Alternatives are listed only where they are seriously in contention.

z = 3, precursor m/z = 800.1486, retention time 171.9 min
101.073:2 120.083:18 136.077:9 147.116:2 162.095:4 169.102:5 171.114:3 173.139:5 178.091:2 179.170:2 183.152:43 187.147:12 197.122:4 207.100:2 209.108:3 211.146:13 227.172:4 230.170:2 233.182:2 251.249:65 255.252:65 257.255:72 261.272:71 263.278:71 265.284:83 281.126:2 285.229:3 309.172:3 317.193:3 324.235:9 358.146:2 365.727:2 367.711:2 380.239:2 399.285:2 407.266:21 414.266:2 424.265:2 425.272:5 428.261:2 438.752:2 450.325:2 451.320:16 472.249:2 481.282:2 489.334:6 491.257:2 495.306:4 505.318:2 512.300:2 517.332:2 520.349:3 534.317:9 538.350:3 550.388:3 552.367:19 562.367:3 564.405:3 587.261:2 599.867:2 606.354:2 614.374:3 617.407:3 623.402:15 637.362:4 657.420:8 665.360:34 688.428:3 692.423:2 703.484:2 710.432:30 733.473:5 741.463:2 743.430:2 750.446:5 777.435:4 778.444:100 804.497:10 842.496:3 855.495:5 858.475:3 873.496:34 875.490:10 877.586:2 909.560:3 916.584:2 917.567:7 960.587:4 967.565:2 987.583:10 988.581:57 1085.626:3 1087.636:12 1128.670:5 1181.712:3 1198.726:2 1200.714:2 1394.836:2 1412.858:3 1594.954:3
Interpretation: [TMTpro]-ATGMLPIPLLTIYSATK[TMTpro]
Chance of being right: 0.99
Modifications: a TMTpro tag on the N-terminus and a TMTpro tag on K17 | Chemical formula: C99[13C]14H190N20[15N]4O29S | Monoisotopic mass: 2397.4202 Da | Explained intensity: 34% | Cleavages seen: 14 of 16 | Peptide ends: one end was not made by the enzyme | Residues whose order the peaks leave open: A1-G3
Ion assignments: {"136.077": "imm. Y", "425.272": "internal PLLT", "451.320": "y1", "534.317": "b3", "552.367": "y2", "623.402": "y3", "637.362": "a4", "665.360": "b4", "692.423": "y4-H2O", "710.432": "y4", "750.446": "a5", "778.444": "b5", "855.495": "y5-H2O", "873.496": "y5", "875.490": "b6", "960.587": "a7", "988.581": "b7", "1085.626": "b8", "1087.636": "y7", "1198.726": "b9", "1200.714": "y8", "1394.836": "b11-H2O", "1412.858": "b11"}

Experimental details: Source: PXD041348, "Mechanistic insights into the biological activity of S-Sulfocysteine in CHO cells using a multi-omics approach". The sample originates from Cricetulus griseus. Recorded for this sample: run type: fraction series; strain: CHO-K1 GS; material: cells; extract: tryptic peptides, high pH reversed-phase fraction; fraction: fraction 4. Enzymatic digestion was performed using trypsin. The instrument in this experiment was timsTOF Pro.